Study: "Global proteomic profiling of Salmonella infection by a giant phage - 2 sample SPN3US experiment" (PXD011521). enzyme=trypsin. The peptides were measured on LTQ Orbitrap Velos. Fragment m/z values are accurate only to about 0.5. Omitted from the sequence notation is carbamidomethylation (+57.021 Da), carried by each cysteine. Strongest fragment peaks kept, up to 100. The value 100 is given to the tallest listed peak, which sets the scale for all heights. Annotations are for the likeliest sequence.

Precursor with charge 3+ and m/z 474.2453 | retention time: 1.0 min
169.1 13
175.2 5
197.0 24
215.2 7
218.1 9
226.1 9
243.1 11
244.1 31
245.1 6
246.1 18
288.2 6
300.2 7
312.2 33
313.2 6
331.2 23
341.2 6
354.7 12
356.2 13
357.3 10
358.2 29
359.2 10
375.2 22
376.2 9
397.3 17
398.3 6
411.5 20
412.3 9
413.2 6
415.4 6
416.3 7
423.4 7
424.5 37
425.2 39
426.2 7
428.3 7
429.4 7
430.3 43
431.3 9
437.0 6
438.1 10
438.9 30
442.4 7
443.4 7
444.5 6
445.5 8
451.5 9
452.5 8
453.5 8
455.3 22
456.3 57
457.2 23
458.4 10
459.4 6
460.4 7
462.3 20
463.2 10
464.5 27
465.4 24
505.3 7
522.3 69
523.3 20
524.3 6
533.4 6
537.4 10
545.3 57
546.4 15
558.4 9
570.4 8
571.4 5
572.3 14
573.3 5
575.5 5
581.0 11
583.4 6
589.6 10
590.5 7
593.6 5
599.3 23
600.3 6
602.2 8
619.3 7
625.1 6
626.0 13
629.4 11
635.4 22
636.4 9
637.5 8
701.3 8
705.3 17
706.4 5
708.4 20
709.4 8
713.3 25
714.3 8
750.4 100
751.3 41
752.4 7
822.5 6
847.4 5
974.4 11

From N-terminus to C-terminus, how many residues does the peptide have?
13 residues long.

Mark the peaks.
218.1 y_2+ +AK
331.2 y_3+ +I
430.3 y_4+ +V
545.3 y_5+ +D
708.4 y_6+ +Y
354.7 y_6++
822.5 y_7+ +N
533.4 y_10++ +GGE
243.1 b_2+ +IE
356.2 b_3+ +L
599.3 b_6+ +GGE
300.2 b_6++
713.3 b_7+ +N
438.9 b_8++ +Y
602.2 b_11++ +DVI
215.2 a_2+
431.3 y_4+ isotope
546.4 y_5+ isotope
600.3 b_6+ isotope
709.4 y_6+ isotope
714.3 b_7+ isotope

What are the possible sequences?
IELGGENYDVIAK, probability 99%

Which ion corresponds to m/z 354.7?
The peak at m/z 354.7 comes from y_6++, that is, the last 6 residues (YDVIAK), charge 2+.

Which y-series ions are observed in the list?
y2, y3, y4, y5, y6, y7 and y10.

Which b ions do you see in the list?
b2, b3, b6, b7, b8 and b11.